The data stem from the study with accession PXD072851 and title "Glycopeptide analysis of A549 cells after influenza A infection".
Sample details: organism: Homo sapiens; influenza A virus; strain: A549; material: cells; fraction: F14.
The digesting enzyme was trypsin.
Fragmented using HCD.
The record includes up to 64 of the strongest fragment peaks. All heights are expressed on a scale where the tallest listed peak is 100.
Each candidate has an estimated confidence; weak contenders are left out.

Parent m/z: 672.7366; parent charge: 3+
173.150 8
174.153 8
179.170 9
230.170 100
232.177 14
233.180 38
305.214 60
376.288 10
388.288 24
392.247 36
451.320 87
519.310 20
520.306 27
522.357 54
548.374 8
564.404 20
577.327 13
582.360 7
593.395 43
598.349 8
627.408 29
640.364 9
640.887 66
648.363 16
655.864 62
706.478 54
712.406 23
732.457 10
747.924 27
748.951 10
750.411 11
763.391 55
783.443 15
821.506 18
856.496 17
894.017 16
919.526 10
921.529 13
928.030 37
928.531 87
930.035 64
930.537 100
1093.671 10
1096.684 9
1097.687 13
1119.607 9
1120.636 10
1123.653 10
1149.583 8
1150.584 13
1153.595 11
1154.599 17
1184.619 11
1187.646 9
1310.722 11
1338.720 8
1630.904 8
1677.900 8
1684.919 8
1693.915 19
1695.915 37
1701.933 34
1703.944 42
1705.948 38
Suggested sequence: (tmtpro)-SQGADK(tmtpro)DLAAK(tmtpro) (0.99)
Modified residues: a TMTpro tag on the N-terminus, a TMTpro tag on K6 and a TMTpro tag on K11
Formula: C69[13C]21H153N17[15N]6O27
Precursor error: +2.3 ppm
Backbone bonds with an ion: 10 of 10
Source protein: Microtubule-actin cross-linking factor 1, isoforms 6/7 (MACF1, O94854)
Location: 2089-2099
Species: Homo sapiens
Precursor neutral mass: 2015.188 Da
Peak labels: whole tag = 305.214 | b1 = 392.247 | y1 = 451.320 | b2 = 520.306 | y2 = 522.357 | b3 = 577.327 | y3 = 593.395 | b6++ = 598.349 | y6++ = 627.408 | b4 = 648.363 | b7++ = 655.864 | y4 = 706.478 | b8++ = 712.406 | int(K(tmtpro)DLA) = 732.457 | b9++ = 747.924 | y9++ = 748.951 | b5 = 763.391 | b10++ = 783.443 | y5 = 821.506 | b7 = 1310.722